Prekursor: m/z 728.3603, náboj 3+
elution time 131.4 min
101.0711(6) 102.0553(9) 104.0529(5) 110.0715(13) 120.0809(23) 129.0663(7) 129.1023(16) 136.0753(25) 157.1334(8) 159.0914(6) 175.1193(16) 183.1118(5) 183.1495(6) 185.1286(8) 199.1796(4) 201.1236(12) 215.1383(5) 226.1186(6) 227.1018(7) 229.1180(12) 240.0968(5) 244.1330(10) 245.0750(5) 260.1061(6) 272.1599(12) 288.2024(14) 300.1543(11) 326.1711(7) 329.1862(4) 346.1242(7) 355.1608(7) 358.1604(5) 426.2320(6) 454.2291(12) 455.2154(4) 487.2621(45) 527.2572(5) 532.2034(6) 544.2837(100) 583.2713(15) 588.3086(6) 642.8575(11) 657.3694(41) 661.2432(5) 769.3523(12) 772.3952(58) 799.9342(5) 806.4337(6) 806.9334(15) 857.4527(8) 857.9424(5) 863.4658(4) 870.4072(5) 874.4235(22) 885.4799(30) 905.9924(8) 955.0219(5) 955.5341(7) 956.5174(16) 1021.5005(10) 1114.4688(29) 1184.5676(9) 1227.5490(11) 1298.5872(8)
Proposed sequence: AGPEVEWTEDLALDLGPQSR
Confidence: 99%
Also possible: none in contention
Mods: none; Share of listed intensity explained: 68%; Cleavages seen: 15 of 19; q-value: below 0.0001; Source protein: Phospholipid transfer protein C2CD2L (C2cd2l, Q80X80); Species: Mus musculus
Fragment annotation:
544.2837	y5
772.3952	y7
487.2621	y4
657.3694	y6
885.4799	y8
1114.4688	b10
956.5174	y9
175.1193	y1
583.2713	b6
201.1236	internal EV-CO
454.2291	b5
229.1180	internal EV
769.3523	b7
1227.5490	b11
300.1543	internal DLA
244.1330	y4++
102.0553	immonium E
185.1286	internal LA
157.1334	internal LA-CO
1298.5872	b12
326.1711	internal PEV
355.1608	b4
129.0663	b2
346.1242	internal TED
227.1018	internal PE
226.1186	b3
101.0711	a2
159.0914	immonium W
426.2320	a5
532.2034	internal WTED
527.2572	y5-NH3
245.0750	internal ED
358.1604	internal EVE
870.4072	b8
329.1862	y6++
455.2154	internal PEVE

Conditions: This sample is of Mus musculus origin. Conditions of this sample: genotype: wild type; material: forebrain; extract: integral membrane fraction (carbonate-extracted); time: adult. The protease used was trypsin.